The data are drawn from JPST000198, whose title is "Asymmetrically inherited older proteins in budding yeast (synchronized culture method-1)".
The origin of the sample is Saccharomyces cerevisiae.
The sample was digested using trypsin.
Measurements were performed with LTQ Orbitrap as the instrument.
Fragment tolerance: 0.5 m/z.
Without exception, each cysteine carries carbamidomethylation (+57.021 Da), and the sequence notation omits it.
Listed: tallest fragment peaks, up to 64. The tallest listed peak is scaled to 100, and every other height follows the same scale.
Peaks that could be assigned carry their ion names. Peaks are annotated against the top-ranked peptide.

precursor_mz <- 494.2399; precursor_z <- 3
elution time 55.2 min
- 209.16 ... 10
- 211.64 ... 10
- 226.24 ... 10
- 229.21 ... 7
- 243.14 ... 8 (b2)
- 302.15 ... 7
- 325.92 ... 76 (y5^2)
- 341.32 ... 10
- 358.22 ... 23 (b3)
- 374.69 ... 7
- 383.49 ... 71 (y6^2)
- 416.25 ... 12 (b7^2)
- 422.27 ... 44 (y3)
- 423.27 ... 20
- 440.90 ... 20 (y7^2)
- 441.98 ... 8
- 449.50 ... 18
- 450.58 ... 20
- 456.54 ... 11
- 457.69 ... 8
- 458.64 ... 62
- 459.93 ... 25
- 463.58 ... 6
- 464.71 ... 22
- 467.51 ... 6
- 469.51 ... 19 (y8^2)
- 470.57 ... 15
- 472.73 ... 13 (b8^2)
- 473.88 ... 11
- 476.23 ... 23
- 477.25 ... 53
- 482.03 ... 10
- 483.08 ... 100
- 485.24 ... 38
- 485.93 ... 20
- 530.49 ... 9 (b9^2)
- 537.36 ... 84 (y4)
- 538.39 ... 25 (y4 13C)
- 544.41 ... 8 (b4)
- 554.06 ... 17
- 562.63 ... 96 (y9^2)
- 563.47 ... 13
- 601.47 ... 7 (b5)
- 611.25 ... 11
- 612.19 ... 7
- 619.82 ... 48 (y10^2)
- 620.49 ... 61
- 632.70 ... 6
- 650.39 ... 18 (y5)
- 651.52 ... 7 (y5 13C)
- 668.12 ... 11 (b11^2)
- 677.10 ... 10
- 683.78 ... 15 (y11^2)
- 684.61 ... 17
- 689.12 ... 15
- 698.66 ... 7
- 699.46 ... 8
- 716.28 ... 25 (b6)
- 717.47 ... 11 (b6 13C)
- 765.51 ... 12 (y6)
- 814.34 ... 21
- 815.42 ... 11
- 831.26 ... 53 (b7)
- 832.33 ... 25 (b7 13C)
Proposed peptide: NKDWGDDIDFKK (prob. 99%)
Molecular formula: C66H97N17O22
Theoretical neutral mass: 1479.6994 Da
Precursor mass error: -1.0 ppm
Backbone bonds with an ion: 10 of 11
Protein match: Protein phosphatase PP2A regulatory subunit B (CDC55, Q00362)
Position in protein: 487-498
Precursor neutral mass: 1479.698 Da